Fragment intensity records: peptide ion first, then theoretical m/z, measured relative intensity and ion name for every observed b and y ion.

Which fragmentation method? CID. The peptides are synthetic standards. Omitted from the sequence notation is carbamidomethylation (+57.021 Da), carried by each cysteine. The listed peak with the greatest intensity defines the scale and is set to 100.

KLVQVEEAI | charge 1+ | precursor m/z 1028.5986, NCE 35
341.255 3 b3
469.313 5 b4
568.382 14 b5
688.351 3 y6
697.424 16 b6
787.420 2 y7
826.467 41 b7
897.504 100 b8
900.504 1 y8

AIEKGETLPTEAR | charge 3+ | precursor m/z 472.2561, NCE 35
185.128 4 b2
246.156 4 y2
287.153 100 y5^2+
343.695 2 y6^2+
365.193 2 b7^2+
375.199 4 y3
421.735 45 b8^2+
442.266 1 b4
476.246 3 y4
487.251 2 y9^2+
520.785 2 b10^2+
573.299 89 y5
585.306 3 b11^2+
615.820 14 y11^2+
628.330 2 b6
729.378 28 b7
842.462 58 b8

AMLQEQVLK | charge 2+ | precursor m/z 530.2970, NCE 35
203.085 26 b2
244.166 5 y4^2+
260.197 16 y2
316.169 16 b3
359.265 11 y3
372.716 2 y6^2+
429.258 100 y7^2+
444.228 10 b4
487.324 21 y4
494.778 15 y8^2+
573.270 9 b5
616.366 47 y5
701.329 9 b6
744.425 65 y6
800.397 19 b7
857.509 94 y7
913.481 35 b8

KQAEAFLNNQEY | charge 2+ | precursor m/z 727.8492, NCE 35
311.124 5 y2
328.198 3 b3
439.182 5 y3
457.241 12 b4
508.762 1 b9^2+
528.278 24 b5
553.225 8 y4
572.791 12 b10^2+
637.312 100 b11^2+
667.268 25 y5
675.346 38 b6
780.352 27 y6
788.430 37 b7
902.473 15 b8
927.421 18 y7
998.458 12 y8
1016.516 10 b9
1127.500 8 y9
1144.575 22 b10
1198.537 3 y10
1273.617 2 b11

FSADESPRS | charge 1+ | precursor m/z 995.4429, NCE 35
306.145 2 b3
359.204 8 y3
421.172 1 b4
446.236 37 y4
575.278 100 y5
637.246 3 b6
690.305 4 y6
761.342 5 y7
848.374 3 y8
890.400 36 b8

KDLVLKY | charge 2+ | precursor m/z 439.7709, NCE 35
182.081 64 y1
228.644 2 b4^2+
244.129 18 b2
310.176 36 y2
349.234 3 b6^2+
357.213 18 b3
423.260 46 y3
456.282 21 b4
522.329 17 y4
569.366 100 b5
635.413 38 y5
697.461 94 b6
750.440 97 y6

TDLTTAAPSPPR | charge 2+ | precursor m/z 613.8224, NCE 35
330.166 3 b3
369.224 12 y3
431.214 6 b4
456.257 3 y4
505.785 5 y10^2+
532.261 4 b5
553.309 100 y5
603.298 16 b6
624.346 45 y6
674.336 36 b7
695.383 21 y7
771.388 1 b8
796.431 17 y8
858.420 8 b9
897.479 10 y9
1010.563 2 y10

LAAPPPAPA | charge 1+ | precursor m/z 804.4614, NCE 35
355.198 2 y4
452.250 9 y5
549.303 100 y6
618.361 29 b7
620.340 27 y7
715.414 2 b8

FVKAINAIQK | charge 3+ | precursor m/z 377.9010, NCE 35
147.113 7 y1
194.631 2 y3^2+
230.150 6 y4^2+
247.144 11 b2
275.171 8 y2
280.184 2 b5^2+
287.171 7 y5^2+
337.205 15 b6^2+
343.713 4 y6^2+
388.255 22 y3
429.266 6 b8^2+
443.279 100 y8^2+
446.276 4 b4
459.293 35 y4
492.814 27 y9^2+
493.295 15 b9^2+
559.360 9 b5
573.336 10 y5
673.403 3 b6
744.440 4 b7
757.457 3 y7